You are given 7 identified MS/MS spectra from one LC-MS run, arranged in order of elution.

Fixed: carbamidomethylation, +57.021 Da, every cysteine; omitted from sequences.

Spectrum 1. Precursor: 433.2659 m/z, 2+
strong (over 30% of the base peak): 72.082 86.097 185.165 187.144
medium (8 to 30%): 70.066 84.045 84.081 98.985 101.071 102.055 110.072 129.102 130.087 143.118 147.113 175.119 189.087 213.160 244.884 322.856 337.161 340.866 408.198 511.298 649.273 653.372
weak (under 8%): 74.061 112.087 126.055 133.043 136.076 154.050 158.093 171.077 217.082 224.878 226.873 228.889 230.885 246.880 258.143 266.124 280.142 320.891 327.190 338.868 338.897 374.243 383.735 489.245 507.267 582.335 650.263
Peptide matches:
#1 VLAAHGAVK	0.99
Elemental formula: C39H68N12O10; Mass error: -1.0 ppm; Backbone bonds with an ion: 6 of 8; Precursor neutral mass: 864.517 Da
Matched peaks: y1 at 147.113 | y4 at 374.243 | y5 at 511.298 | y6 at 582.335 | y7 at 653.372 | y7++ at 327.190 | y8++ at 383.735 | b2 at 213.160 | y1-H2O at 129.102 | y1-NH3 at 130.087 | a2 at 185.165 | int. AHG at 266.124 | int. AAH at 280.142 | int. AAHG at 337.161 | Imm-V at 72.082 | Imm-K-NH3 at 84.081 | Imm-L/I at 86.097 | Imm-H at 110.072

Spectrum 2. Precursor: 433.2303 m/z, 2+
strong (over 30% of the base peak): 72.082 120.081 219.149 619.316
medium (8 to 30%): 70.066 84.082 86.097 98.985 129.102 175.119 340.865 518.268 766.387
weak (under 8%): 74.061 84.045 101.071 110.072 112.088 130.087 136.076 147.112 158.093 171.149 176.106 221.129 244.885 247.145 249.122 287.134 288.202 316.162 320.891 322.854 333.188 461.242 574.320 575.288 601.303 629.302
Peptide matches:
#1 VFTGQASR	0.99
Elemental formula: C37H60N12O12; Mass error: +0.8 ppm; Backbone bonds with an ion: 6 of 7; Precursor neutral mass: 864.446 Da
Matched peaks: y1 at 175.119 | y3 at 333.188 | y4 at 461.242 | y5 at 518.268 | y6 at 619.316 | y7 at 766.387 | b2 at 247.145 | y1-NH3 at 158.093 | y3-NH3 at 316.162 | y6-H2O at 601.303 | a2 at 219.149 | int. FT-CO at 221.129 | int. FT at 249.122 | int. TGQ at 287.134 | Imm-V at 72.082 | Imm-T at 74.061 | Imm-Q-NH3 at 84.045 | Imm-Q at 101.071 | Imm-R-NH3 at 112.088 | Imm-F at 120.081

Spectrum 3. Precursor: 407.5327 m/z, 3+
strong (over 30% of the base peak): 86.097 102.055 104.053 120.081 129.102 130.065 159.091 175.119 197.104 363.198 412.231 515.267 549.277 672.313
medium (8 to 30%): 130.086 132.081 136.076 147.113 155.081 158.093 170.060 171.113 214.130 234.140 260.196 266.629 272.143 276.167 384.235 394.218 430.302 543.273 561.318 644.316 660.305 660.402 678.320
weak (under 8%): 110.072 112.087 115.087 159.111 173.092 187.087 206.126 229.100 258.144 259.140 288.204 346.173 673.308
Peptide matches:
#1 GRPTMEWSTR	0.99
Elemental formula: C51H81N17O16S; Mass error: -0.4 ppm; Backbone bonds with an ion: 7 of 9; Precursor neutral mass: 1219.576 Da
Matched peaks: y1 at 175.119 | y2 at 276.167 | y3 at 363.198 | y4 at 549.277 | y5 at 678.320 | b2 at 214.130 | b4 at 412.231 | b5 at 543.273 | b6 at 672.313 | y1-NH3 at 158.093 | y2-NH3 at 259.140 | y3-NH3 at 346.173 | y4-NH3++ at 266.629 | y5-H2O at 660.305 | b2-NH3 at 197.104 | b4-H2O at 394.218 | a4 at 384.235 | a6 at 644.316 | Imm-E at 102.055 | Imm-M at 104.053 | Imm-R-NH3 at 112.087 | Imm-W at 159.091

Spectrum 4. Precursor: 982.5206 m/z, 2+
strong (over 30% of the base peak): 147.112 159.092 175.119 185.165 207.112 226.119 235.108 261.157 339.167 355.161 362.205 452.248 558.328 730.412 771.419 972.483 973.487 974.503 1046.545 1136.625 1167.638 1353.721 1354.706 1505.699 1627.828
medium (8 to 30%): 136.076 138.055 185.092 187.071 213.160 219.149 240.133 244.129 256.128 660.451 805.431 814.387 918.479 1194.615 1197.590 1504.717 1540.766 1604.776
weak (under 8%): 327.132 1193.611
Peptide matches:
#1 VISDDKLFGGTTPGTITNK	0.90
Elemental formula: C86H142N22O30; Mass error: +0.2 ppm; Backbone bonds with an ion: 7 of 18; Source protein: AT0ZI1 protein (ATOZI1, Q38842); Protein positions: 24-42; Precursor neutral mass: 1963.027 Da
Matched peaks: y1 at 147.112 | y2 at 261.157 | y3 at 362.205 | y7 at 730.412 | y11 at 1046.545 | y12 at 1193.611 | b2 at 213.160 | b7 at 771.419 | b8 at 918.479 | y2-NH3 at 244.129 | y5-H2O at 558.328 | y10-NH3 at 972.483 | a2 at 185.165 | int. TPG at 256.128

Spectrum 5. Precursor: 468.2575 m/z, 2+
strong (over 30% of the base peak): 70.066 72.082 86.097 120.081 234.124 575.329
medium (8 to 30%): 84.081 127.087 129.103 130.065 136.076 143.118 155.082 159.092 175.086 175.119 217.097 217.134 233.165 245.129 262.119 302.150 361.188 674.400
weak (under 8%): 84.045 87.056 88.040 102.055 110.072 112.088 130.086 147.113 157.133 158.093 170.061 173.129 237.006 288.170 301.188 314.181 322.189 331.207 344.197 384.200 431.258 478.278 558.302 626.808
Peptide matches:
#1 NFVPFVGR	0.99
Elemental formula: C45H66N12O10; Mass error: -2.2 ppm; Backbone bonds with an ion: 5 of 7; Precursor neutral mass: 934.500 Da
Matched peaks: y1 at 175.119 | y3 at 331.207 | y4 at 478.278 | y5 at 575.329 | y5++ at 288.170 | y6 at 674.400 | b2 at 262.119 | b3 at 361.188 | y1-NH3 at 158.093 | y3-NH3 at 314.181 | y5-NH3 at 558.302 | a1 at 87.056 | a2 at 234.124 | int. PF-CO at 217.134 | int. PF at 245.129 | int. FVP at 344.197 | Imm-P at 70.066 | Imm-V at 72.082 | Imm-R-NH3 at 112.088 | Imm-F at 120.081

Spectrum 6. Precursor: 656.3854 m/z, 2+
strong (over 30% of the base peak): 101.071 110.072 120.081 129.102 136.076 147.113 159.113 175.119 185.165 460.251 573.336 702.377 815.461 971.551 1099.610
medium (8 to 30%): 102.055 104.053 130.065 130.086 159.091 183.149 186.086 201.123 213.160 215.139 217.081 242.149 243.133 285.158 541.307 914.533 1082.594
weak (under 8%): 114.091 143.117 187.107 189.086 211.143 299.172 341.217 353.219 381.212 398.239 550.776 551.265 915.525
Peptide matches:
#1 VLQGVLELGVER	0.99
Elemental formula: C58H102N16O18; Mass error: +0.3 ppm; Backbone bonds with an ion: 8 of 11; Precursor neutral mass: 1310.756 Da
Matched peaks: y1 at 175.119 | y4 at 460.251 | y5 at 573.336 | y6 at 702.377 | y7 at 815.461 | y8 at 914.533 | y9 at 971.551 | y10 at 1099.610 | b2 at 213.160 | b3 at 341.217 | b4 at 398.239 | y10-H2O++ at 541.307 | b4-NH3 at 381.212 | a2 at 185.165 | int. QG at 186.086 | int. LE-CO at 215.139 | int. LQ at 242.149 | int. LE at 243.133 | int. QGV at 285.158 | int. LQG at 299.172 | Imm-Q at 101.071 | Imm-E at 102.055

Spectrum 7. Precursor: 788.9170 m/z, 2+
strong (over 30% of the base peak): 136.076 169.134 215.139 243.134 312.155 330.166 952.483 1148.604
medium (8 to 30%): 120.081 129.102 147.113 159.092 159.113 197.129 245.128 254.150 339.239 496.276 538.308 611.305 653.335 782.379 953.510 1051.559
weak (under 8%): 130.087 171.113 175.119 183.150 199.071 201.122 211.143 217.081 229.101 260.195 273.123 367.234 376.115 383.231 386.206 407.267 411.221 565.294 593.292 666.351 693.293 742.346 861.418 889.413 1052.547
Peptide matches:
#1 LESVPVGIEDMFLK	0.99
Elemental formula: C72H117N15O22S; Mass error: -1.5 ppm; Backbone bonds with an ion: 11 of 13; Precursor neutral mass: 1575.819 Da
Matched peaks: y1 at 147.113 | y2 at 260.195 | y3 at 407.267 | y4 at 538.308 | y5 at 653.335 | y6 at 782.379 | y8 at 952.483 | y9 at 1051.559 | y10 at 1148.604 | b2 at 243.134 | b3 at 330.166 | y1-H2O at 129.102 | y1-NH3 at 130.087 | b3-H2O at 312.155 | b4-H2O at 411.221 | a2 at 215.139 | int. VP-CO at 169.134 | int. GI at 171.113 | int. VP at 197.129 | int. ES-H2O at 199.071 | int. ES at 217.081 | int. PVG at 254.150 | int. PVGI at 367.234 | int. EDM at 376.115 | int. SVPV at 383.231 | int. PVGIE at 496.276 | int. PVGIED at 611.305 | Imm-F at 120.081

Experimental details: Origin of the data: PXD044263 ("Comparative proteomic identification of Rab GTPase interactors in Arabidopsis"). The sample analysed here came from Arabidopsis thaliana. Experimental condition: strain: Col-0; material: roots; treatment: naphthyl acetic acid; dose: 5 µM; time: 3 days after treatment (17 days growth); medium: 0.3x Murashige and Skoog, 1% sucrose, liquid; extract: anti-GFP co-immunoprecipitation of crosslinked microsomes. Enzyme used for proteolysis: trypsin. Instrument for these spectra: Q Exactive.